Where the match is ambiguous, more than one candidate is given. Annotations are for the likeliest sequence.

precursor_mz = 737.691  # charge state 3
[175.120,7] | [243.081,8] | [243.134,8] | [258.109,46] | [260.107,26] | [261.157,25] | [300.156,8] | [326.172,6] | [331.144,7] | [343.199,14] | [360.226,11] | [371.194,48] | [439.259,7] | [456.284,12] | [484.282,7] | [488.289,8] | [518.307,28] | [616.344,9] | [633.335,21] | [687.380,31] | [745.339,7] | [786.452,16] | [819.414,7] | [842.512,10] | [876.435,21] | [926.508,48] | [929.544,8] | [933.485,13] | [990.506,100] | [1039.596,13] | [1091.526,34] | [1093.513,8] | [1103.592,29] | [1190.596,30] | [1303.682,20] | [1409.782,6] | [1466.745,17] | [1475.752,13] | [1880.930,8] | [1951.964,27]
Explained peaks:
175.120 → y(1)
518.307 → y(5)
633.335 → y(6)
819.414 → y(7)
876.435 → y(8)
1091.526 → y(10)
1190.596 → y(11)
1303.682 → y(12)
1466.745 → y(13)
1880.930 → y(18)
1951.964 → y(19)
260.107 → b(2)
331.144 → b(3)
745.339 → b(8)
243.081 → b(2)-NH3
Rank 1: MQASGAQAYLVNTGWN[Deamidated]GTGKR
Confidence in the match: almost certain
Lower-ranked matches: none in contention
Modifications: deamidation on N16 | Chemical formula: C94H147N29O31S | Calculated monoisotopic mass: 2210.0539 Da | Order taken from the database: M1-Q2, S4-A8, N12-T13, G17-K20

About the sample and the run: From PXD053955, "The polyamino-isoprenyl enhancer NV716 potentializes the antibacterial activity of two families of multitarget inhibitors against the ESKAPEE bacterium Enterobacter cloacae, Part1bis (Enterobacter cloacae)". The material is from Enterobacter cloacae. Experimental condition: strain: ATCC 23355; material: cell lysate; extract: streptavidin enrichment of click-labelled proteins. Cleavage enzyme: trypsin. Source instrument: Q Exactive Plus. Peaks come from MaxQuant's processed lists, in which most multiply charged fragments are given as 1+.